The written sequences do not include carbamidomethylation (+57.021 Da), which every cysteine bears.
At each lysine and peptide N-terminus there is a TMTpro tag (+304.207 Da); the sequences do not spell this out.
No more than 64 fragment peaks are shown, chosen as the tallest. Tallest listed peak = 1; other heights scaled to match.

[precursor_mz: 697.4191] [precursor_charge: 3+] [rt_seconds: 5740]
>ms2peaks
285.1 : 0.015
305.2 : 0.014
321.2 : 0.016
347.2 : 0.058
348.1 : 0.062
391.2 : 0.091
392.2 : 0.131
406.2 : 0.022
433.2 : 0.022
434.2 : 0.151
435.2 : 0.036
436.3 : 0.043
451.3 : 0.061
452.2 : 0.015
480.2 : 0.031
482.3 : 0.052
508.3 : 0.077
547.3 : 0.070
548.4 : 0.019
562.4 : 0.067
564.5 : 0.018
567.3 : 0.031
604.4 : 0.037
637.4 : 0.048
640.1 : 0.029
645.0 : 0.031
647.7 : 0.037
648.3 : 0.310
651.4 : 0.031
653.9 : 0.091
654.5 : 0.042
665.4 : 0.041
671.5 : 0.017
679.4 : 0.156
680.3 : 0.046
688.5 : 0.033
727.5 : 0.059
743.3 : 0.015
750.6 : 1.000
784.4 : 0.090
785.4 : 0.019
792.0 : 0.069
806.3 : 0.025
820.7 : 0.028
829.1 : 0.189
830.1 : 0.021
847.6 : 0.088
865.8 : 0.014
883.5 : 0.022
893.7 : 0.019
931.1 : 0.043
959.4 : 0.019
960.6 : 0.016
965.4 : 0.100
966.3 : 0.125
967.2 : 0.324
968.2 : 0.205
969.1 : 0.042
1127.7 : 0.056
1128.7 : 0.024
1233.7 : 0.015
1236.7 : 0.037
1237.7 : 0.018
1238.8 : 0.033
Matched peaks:
a1 406.2
b1 434.2
b1 isotope 435.2
y1 451.3
y1 isotope 452.2
y2 508.3
b5++ 604.4
y3 637.4
b6++ 653.9
b7++ 727.5
y4 784.4
y4 isotope 785.4
b8++ 792.0
y9++ 829.1
y5 883.5
y7 1127.7
y7 isotope 1128.7
Call: EPKPFVFEGK (0.99)
Modified residues: only the fixed ones
Error: -1.9 ppm
Cleavages seen: 7 of 9
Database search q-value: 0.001
Measured neutral mass: 2089.235 Da
Stretches of unproven order: P2-K3, P4-F5

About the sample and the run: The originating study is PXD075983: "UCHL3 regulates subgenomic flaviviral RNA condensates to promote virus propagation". Taxonomy: Homo sapiens. The sample: strain: HEK293; material: streptavidin pulldown of cell lysate; extract: biotinylated proteins (BASU proximity labelling, streptavidin enrichment); mixed conditions: ZIKV sfRNA-BoxB or control RNA motif, Zika virus or mock infection. Digestion was done with trypsin. Acquired on Q Exactive HF with CID. MS2 resolution: low (0.5 m/z tolerance).